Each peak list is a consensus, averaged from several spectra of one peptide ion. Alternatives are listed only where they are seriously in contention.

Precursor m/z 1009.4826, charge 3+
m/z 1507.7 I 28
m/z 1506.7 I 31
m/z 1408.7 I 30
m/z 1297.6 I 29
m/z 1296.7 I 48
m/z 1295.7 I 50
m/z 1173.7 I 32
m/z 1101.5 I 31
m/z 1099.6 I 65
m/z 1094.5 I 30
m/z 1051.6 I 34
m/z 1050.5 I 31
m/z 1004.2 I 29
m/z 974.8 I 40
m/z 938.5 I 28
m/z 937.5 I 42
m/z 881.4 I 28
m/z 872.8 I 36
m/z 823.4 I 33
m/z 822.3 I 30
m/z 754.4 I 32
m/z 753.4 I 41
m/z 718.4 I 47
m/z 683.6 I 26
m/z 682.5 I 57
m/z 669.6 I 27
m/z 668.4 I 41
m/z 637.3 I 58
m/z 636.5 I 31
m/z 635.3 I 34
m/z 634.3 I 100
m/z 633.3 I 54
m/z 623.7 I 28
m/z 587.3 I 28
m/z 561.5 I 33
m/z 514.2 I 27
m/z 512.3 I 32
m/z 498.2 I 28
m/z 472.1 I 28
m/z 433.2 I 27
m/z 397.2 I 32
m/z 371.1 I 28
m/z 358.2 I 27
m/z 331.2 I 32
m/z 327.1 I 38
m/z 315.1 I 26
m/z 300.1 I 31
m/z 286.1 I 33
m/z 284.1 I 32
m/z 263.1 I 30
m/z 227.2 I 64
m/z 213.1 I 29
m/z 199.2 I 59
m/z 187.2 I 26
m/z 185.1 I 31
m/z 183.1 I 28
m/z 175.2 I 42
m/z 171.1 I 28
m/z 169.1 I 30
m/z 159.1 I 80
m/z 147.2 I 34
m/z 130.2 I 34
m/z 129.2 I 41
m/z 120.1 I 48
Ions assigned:
ion	m/z
y1 +K	147.2
y5	637.3
y7 +GE	823.4
y8 +N	937.5
y9 +L	1050.5
y12 +GST	1295.7
y13 +L	1408.7
b2 +AV	171.1
b3 +D	286.1
b4 +M(ox)	433.2
b14++	753.4
y1-H2O	129.2
b5-H2O	514.2
imm. F	120.1
y12 isotope	1296.7
Peptide call: AVDM(ox)VDENTIC(cam)VAAILGSTLNGEFEDVK
Confidence in the match: 0.90
Elemental formula: C128H208N32O48S2; Calculated monoisotopic mass: 3025.4260 Da; Intensity explained: 24%; Order taken from the database: A1-V2, V5-A14, G17-T19, G22-E23, F24-V27

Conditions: The sample material stems from Zea mays. Ions fragmented via HCD. Fragments were measured at unit resolution, so match them within 0.5 m/z.